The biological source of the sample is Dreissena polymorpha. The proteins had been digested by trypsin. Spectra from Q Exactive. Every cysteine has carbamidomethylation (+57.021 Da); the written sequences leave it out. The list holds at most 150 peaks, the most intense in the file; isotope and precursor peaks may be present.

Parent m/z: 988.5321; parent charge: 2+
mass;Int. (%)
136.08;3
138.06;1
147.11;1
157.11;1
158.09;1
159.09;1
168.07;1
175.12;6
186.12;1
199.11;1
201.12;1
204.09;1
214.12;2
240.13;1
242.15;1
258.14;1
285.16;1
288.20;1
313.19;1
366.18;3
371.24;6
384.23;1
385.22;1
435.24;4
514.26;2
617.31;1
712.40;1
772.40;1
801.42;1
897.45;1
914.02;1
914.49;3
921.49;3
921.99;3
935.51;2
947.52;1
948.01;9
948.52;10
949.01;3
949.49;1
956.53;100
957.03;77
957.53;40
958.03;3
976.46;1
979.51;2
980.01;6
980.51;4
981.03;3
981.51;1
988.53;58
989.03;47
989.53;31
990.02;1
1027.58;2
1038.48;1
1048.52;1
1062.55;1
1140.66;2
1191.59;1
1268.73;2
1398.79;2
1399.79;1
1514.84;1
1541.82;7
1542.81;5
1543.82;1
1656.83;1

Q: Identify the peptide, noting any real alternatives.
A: RVEESSILLLQASDM[+15.9949]LR [almost certain]

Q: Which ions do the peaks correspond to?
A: precursor-CH4SO++ at 956.53, precursor-CH4SO++ iso1 at 957.03, precursor++ at 988.53, precursor++ iso1 at 989.03, precursor-CH4SO++ iso2 at 957.53, precursor++ iso2 at 989.53, b14 at 1541.82, y3-CH4SO at 371.24, y1 at 175.12, precursor-NH3++ at 980.01, precursor-NH3++ iso1 at 980.51, y3 at 435.24, b8 at 914.49, precursor-CH4SO++ iso3 at 958.03, b9 at 1027.58, precursor-H2O++ at 979.51, b11 at 1268.73, b10 at 1140.66, b4 at 514.26, y13-CH4SO at 1398.79, y8 at 949.49, b3 at 385.22, y1-H2O at 157.11, y9 at 1062.55, int(LQA) at 313.19, y2 at 288.20, b7 at 801.42, y1-NH3 at 158.09

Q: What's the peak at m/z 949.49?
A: The peak at m/z 949.49 belongs to y8, i.e. the last 8 residues (LQASDMLR), charge 1+.

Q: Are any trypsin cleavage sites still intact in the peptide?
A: 1 skipped, after R1.

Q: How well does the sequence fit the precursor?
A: The expected m/z is 988.5277, making the error +4.5 ppm.

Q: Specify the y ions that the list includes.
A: y1, y2, y3, y8 and y9.